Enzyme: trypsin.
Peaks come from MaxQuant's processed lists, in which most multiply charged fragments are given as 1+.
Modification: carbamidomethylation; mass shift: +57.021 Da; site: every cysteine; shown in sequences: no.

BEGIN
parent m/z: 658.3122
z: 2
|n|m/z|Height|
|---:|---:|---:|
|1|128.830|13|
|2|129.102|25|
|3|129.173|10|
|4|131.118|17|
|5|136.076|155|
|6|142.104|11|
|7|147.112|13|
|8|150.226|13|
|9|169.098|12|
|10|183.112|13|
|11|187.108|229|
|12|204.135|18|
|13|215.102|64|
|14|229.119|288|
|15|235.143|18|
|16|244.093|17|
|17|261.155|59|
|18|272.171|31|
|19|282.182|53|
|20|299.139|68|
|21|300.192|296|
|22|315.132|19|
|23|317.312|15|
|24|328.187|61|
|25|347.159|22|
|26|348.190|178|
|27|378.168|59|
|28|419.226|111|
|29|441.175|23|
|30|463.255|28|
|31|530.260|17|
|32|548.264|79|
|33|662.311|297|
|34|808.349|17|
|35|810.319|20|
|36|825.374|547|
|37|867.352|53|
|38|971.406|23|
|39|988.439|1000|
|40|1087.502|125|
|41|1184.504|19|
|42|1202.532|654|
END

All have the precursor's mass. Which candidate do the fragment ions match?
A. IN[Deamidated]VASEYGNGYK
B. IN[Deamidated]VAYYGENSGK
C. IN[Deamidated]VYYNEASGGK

Choice C (IN[Deamidated]VYYNEASGGK).

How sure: 0.99
Explained peaks: 988.439 -> y9, 1202.532 -> y11, 825.374 -> y8, 662.311 -> y7, 300.192 -> a3, 229.119 -> b2, 187.108 -> y2-17, 348.190 -> y4, 136.076 -> Y immonium, 1087.502 -> y10, 419.226 -> y5, 548.264 -> y6, 215.102 -> internal-N[Deamidated]V, 328.187 -> b3, 378.168 -> internal-N[Deamidated]VY, 261.155 -> y3, 129.102 -> y1-18, 971.406 -> y9-17, 441.175 -> internal-YYN, 315.132 -> internal-NEA, 204.135 -> y2, 808.349 -> y8-17, 530.260 -> y6-18, 244.093 -> internal-NE, 147.112 -> y1